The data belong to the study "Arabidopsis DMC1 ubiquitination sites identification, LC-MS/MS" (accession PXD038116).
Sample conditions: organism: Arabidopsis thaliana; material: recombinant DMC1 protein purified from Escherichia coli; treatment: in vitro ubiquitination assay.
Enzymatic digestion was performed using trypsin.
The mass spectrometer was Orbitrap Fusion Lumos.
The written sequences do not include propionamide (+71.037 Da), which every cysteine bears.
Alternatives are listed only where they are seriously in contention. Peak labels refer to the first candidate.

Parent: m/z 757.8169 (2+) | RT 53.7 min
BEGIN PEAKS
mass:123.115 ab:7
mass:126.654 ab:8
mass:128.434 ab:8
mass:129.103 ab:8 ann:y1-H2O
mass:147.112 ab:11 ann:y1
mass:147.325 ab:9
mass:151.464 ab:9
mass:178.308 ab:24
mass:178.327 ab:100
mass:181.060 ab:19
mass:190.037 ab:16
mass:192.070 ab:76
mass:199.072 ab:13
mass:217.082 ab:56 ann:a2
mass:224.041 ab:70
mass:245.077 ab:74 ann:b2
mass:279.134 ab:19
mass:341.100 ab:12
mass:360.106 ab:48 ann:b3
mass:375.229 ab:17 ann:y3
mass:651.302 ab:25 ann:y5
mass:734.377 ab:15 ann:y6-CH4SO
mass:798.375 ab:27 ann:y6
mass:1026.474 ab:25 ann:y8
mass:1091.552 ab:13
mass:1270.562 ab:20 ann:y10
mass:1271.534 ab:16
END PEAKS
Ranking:
1) DEDEDLFEM[+15.9949]IDK | 99%
Formula: C63H95N13O28S | Calculated mass: 1513.6130 Da | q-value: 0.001 | Precursor neutral mass: 1513.619 Da | Termini: one end was not made by the enzyme | Stretches of unproven order: D1-E2, D5-L6, E8-M9, I10-D11